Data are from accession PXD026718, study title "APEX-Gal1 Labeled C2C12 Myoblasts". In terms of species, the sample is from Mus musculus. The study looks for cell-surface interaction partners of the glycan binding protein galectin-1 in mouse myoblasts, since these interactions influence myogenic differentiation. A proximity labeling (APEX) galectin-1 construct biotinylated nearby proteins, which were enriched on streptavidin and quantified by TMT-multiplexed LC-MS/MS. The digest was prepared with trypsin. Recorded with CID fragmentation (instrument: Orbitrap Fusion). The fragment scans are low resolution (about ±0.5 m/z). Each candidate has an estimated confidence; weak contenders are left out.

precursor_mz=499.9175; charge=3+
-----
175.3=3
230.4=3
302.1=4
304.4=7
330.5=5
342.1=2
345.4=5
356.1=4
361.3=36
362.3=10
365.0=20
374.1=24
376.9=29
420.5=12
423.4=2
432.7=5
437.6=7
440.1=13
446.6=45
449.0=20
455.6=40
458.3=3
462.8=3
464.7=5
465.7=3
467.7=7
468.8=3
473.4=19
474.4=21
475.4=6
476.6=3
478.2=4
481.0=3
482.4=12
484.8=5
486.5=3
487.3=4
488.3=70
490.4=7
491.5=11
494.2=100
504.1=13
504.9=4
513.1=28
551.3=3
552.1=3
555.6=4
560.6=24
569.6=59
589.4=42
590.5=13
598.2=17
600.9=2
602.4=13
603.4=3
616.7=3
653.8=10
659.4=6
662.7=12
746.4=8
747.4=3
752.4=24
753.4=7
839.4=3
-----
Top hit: K[TMT6plex]DEGSYDLGER
Reliability: 95%
Calculated mass: 1496.7310 Da; Share of listed intensity explained: 68%; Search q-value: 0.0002; Source protein: Syndecan-2 (Sdc2, P43407); Residues: 175-185; Species: Mus musculus; Observed mass: 1496.731 Da; Stretches of unproven order: K1-D2
Assigned peaks: parent-H2O^3 494.2; b8^2 569.6; y5 589.4; b6^2 455.6; y3 361.3; y6^2 376.9; b7^2 or y9^2 513.1; b8-H2O^2 560.6; y6 752.4; b5^2 374.1; y4 474.4; y8^2 449.0; b5-H2O^2 365.0; b2 473.4; b9^2 598.2; b3 602.4; y5 M+1 590.5; b10^2 662.7; y7^2 420.5; y3 M+1 362.3; b5 746.4; y2 304.4; y6 M+1 753.4; b4 659.4; y4 M+1 475.4; y1 175.3; y7 839.4; b3 M+1 603.4; b5 M+1 747.4